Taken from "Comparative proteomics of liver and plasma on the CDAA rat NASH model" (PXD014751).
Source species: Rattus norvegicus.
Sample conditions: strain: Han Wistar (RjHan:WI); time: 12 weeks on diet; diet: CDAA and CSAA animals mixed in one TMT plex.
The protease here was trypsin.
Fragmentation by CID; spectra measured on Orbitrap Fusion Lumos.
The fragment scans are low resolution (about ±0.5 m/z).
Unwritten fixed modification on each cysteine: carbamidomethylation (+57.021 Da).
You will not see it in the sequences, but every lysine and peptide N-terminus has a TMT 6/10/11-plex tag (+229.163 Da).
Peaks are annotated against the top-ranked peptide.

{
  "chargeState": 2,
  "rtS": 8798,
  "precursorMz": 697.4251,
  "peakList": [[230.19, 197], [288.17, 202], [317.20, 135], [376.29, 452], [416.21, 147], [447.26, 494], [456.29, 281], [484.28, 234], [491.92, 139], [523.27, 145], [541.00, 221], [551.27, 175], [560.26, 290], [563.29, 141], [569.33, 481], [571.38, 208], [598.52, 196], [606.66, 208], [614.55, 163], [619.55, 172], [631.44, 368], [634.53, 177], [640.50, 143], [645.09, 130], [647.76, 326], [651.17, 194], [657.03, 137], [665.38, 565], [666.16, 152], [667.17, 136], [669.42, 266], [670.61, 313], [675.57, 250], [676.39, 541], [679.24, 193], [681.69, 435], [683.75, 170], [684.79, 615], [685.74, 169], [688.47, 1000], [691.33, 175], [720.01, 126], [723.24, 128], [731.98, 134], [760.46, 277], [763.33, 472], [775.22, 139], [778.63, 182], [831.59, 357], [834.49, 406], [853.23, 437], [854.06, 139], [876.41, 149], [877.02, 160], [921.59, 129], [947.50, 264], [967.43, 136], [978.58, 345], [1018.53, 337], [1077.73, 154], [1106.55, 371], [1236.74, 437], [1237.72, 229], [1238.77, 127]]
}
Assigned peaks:
376.29	y1
447.26	y2
560.26	y3
631.44	y4
760.46	y5
831.59	y6
978.58	y7
1077.73	y8
317.20	b1
416.21	b2
563.29	b3
763.33	b5
834.49	b6
947.50	b7
1018.53	b8
688.47	prec-H2O²⁺
First choice: SVFAEAIAK
Confidence: very strong, 99%
Mods: only the fixed ones | Molecular formula: C59[13C]8H110N12[15N]2O17 | Monoisotopic mass: 1392.8382 Da | Error: -1.9 ppm | Backbone bonds with an ion: 8 of 8 | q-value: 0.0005 | Protein: Peroxisomal bifunctional enzyme (Ehhadh, P07896) | Position in protein: 210-218 | Organism: Rattus norvegicus | Observed mass: 1392.836 Da | Specificity: one end was not made by the enzyme